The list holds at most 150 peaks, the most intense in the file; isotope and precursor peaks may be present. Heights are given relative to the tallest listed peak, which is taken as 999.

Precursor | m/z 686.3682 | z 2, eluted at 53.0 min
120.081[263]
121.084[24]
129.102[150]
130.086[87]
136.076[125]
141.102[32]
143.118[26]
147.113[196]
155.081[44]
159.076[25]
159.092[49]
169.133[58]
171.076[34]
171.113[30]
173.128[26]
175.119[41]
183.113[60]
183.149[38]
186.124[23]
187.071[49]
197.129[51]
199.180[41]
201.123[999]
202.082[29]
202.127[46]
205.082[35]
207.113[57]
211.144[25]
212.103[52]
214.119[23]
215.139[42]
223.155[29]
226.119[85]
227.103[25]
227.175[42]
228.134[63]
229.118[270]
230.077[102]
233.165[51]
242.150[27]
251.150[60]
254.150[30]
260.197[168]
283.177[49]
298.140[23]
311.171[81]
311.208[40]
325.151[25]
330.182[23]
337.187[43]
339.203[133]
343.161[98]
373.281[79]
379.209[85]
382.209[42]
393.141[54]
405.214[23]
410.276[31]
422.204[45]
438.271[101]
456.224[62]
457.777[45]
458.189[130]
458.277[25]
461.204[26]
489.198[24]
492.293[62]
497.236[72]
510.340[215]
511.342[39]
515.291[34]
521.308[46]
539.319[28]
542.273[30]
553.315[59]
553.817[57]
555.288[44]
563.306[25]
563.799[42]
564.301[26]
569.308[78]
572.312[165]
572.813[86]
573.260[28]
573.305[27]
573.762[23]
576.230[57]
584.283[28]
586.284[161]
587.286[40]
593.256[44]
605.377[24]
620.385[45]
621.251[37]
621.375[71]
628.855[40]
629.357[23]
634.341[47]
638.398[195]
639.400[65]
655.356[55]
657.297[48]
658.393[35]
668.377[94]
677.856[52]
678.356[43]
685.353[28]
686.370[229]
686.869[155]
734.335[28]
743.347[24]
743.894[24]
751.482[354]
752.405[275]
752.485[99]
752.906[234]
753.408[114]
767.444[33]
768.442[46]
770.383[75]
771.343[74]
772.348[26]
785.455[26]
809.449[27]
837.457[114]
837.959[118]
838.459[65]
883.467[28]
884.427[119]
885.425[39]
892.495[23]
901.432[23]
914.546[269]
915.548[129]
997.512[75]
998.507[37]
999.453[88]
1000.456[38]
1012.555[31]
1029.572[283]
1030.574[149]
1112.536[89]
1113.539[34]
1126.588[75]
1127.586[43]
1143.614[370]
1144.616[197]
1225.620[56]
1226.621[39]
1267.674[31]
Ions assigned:
ion	m/z
y1	147.113
y2	260.197
y3	373.281
y4	510.340
y5	638.398
y6	751.482
y7	914.546
y7^2+	457.777
y8	1029.572
y8^2+	515.291
y9	1143.614
y9^2+	572.312
y10^2+	628.855
b2	229.118
b3	343.161
b4	458.189
b5	621.251
b6	734.335
b8	999.453
b9	1112.536
b10	1225.620
y1-H2O	129.102
y1-NH3	130.086
y5-NH3	621.375
y8-NH3	1012.555
y9-NH3	1126.588
y9-H2O^2+	563.306
y9-NH3^2+	563.799
b3-H2O	325.151
a2	201.123
a5	593.256
parent-NH3^2+	677.856
parent^2+	686.370
internal-IL-CO	199.180
internal-ND-CO	202.082
internal-HI-CO	223.155
internal-IL	227.175
internal-LN	228.134
internal-ND	230.077
internal-LQ	242.150
internal-HI	251.150
internal-LQH	379.209
internal-NDY	393.141
internal-YLQ	405.214
internal-LQHI	492.293
internal-YLQH	542.273
immonium Y	136.076
a2 isotope	202.127
y7^2+ isotope	458.277
y4 isotope	511.342
y9-NH3^2+ isotope	564.301
y9^2+ isotope	572.813
y10^2+ isotope	629.357
y5 isotope	639.400
parent-NH3^2+ isotope	678.356
parent^2+ isotope	686.869
y6 isotope	752.485
y7 isotope	915.548
b8 isotope	1000.456
y8 isotope	1030.574
b9 isotope	1113.539
y9-NH3 isotope	1127.586
y9 isotope	1144.616
b10 isotope	1226.621
ID: DLNDYLQHILK (prob. 99%)
Modified residues: none
Molecular formula: C62H98N16O19
Monoisotopic mass: 1370.7194 Da
Error: +1.8 ppm
Intensity explained: 60%
Bonds covered: 10 of 10
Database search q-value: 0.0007
Protein match: Coatomer subunit beta (COPB1, P53618)
Organism: Homo sapiens

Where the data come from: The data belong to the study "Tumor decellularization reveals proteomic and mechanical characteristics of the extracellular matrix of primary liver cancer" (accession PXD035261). This one is from Homo sapiens. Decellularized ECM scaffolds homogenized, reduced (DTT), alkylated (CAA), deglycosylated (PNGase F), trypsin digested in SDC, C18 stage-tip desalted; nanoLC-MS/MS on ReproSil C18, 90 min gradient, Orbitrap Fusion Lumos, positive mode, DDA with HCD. Protease used: trypsin. Measured on Orbitrap Fusion Lumos (HCD).